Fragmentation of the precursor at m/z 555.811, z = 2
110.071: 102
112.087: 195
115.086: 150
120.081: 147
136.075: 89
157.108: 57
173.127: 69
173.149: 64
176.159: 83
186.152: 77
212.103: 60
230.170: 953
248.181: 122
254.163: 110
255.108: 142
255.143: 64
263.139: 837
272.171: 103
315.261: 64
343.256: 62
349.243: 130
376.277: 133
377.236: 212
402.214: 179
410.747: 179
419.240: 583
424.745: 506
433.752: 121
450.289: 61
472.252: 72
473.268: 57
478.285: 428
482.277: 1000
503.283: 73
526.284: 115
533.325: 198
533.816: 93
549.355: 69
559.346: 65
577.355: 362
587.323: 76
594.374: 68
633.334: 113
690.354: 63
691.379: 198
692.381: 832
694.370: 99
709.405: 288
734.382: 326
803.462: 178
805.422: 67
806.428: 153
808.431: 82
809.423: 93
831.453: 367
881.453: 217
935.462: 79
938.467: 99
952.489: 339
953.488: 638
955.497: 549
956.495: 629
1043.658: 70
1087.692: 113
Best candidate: [TMT6plex]-FTVDRPF
ID confidence: 98%
PTMs: a TMT 6/10/11-plex tag on the N-terminus
Formula: C50[13C]4H80N11[15N]O13
Explained intensity: 47%
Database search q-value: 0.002
Taxon: Homo sapiens
Residues whose order the peaks leave open: none
Fragment matches: 263.139 y2; 419.240 y3; 633.334 y5; 734.382 y6; 377.236 b1; 478.285 b2; 577.355 b3; 692.381 b4; 424.745 b5^2; 473.268 b6^2; 402.214 y3-17; 559.346 b3-18; 831.453 b5-17; 349.243 a1; 450.289 a2; 549.355 a3; 472.252 int. TVDR; 112.087 R-17 immonium; 120.081 F immonium; 230.170 cleaved tag

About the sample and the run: The sample was taken from Homo sapiens. Recorded for this sample: material: vitreous humor. Proteins were cut into peptides with trypsin. Fragmentation by HCD; spectra measured on Orbitrap Exploris 480.